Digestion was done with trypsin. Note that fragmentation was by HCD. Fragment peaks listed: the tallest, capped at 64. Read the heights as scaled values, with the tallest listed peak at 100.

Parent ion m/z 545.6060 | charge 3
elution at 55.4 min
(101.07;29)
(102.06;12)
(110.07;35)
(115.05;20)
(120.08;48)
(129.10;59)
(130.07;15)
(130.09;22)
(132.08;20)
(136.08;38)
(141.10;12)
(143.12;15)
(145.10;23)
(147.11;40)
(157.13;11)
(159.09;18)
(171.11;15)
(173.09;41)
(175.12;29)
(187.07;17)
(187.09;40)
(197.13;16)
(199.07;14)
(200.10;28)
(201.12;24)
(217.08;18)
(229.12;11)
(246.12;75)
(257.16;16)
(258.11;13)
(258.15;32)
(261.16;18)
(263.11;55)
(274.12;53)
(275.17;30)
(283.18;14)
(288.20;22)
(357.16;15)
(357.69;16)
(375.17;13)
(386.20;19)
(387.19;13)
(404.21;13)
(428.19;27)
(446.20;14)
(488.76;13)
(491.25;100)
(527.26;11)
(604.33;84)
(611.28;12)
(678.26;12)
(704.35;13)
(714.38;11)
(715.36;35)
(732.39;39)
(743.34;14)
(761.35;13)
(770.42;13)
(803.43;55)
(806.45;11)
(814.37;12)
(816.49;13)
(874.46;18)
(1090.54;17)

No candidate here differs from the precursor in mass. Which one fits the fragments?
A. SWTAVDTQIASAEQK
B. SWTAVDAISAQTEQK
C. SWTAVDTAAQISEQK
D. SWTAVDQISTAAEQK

C.

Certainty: 99%
Assignments:
y4 491.25
y5 604.33
y4²⁺ 246.12
y1-H2O 129.10
y7 803.43
b2 274.12
int. TA 173.09
y1 147.11
y6 732.39
y6-NH3 715.36
y2-NH3 258.15
y2 275.17
Imm-Q 101.07
int. AQ 200.10
b4-H2O 428.19
int. IS 201.12
int. TA-CO 145.10
y1-NH3 130.09
y3-H2O 386.20
Imm-W 159.09
y8 874.46
int. DT 217.08
y10 1090.54
y6-H2O²⁺ 357.69
y2-H2O 257.16
b3-H2O 357.16
int. AV-CO 143.12
int. AV 171.11
b7-H2O 743.34
b4 446.20
int. DT-H2O 199.07
y3-NH3 387.19
int. EQ 258.11
y3 404.21
b7 761.35
b3 375.17
b8-H2O 814.37
Imm-E 102.06
y6-H2O 714.38
b5-H2O 527.26